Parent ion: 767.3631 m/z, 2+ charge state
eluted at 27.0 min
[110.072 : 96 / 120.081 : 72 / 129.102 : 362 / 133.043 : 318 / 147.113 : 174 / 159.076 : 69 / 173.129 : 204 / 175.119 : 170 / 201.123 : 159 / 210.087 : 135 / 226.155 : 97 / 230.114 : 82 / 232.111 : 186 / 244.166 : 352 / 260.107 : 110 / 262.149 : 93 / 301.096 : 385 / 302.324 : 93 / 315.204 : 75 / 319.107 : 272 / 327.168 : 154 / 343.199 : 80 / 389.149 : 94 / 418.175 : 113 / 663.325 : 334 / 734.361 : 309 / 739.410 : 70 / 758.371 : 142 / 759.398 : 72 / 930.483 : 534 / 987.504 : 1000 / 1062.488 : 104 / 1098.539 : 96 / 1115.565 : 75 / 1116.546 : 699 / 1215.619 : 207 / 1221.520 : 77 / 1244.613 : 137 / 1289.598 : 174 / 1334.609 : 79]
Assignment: GTC[+57.0215]VEGPVAGTGLC[+57.0215]R
Match confidence: 0.99
Modifications: carbamidomethylation on C3 and carbamidomethylation on C14; Elemental formula: C61H104N20O22S2; Explained intensity: 62%; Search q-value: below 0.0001; Precursor neutral mass: 1532.712 Da; Order not shown by the fragments: G1-T2, P7-V8, G10-C14
Identified fragments:
[110.072 : 96 (n/a) / 120.081 : 72 (n/a) / 129.102 : 362 (n/a) / 133.043 : 318 (C(cam) immonium) / 147.113 : 174 (n/a) / 159.076 : 69 (b2) / 173.129 : 204 (n/a) / 175.119 : 170 (y1) / 201.123 : 159 (n/a) / 210.087 : 135 (n/a) / 226.155 : 97 (n/a) / 230.114 : 82 (AGT internal) / 232.111 : 186 (C[+57.0215]V-CO internal) / 244.166 : 352 (n/a) / 260.107 : 110 (C[+57.0215]V internal) / 262.149 : 93 (n/a) / 301.096 : 385 (b3-H2O) / 302.324 : 93 (n/a) / 315.204 : 75 (n/a) / 319.107 : 272 (b3) / 327.168 : 154 (n/a) / 343.199 : 80 (n/a) / 389.149 : 94 (C[+57.0215]VE internal) / 418.175 : 113 (b4) / 663.325 : 334 (y6) / 734.361 : 309 (y7) / 739.410 : 70 (n/a) / 758.371 : 142 (n/a) / 759.398 : 72 (n/a) / 930.483 : 534 (y9) / 987.504 : 1000 (y10) / 1062.488 : 104 (n/a) / 1098.539 : 96 (y11-H2O) / 1115.565 : 75 (n/a) / 1116.546 : 699 (y11) / 1215.619 : 207 (y12) / 1221.520 : 77 (n/a) / 1244.613 : 137 (n/a) / 1289.598 : 174 (n/a) / 1334.609 : 79 (n/a)]

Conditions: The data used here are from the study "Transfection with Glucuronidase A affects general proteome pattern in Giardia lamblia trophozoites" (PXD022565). Sample: Giardia duodenalis assemblage B. Conditions of this sample: strain: WBC6; material: trophozoites; genotype: wild type (untransfected); medium: modified TYI-S-33. Protein digestion was performed with trypsin. Setup: Q Exactive HF, HCD.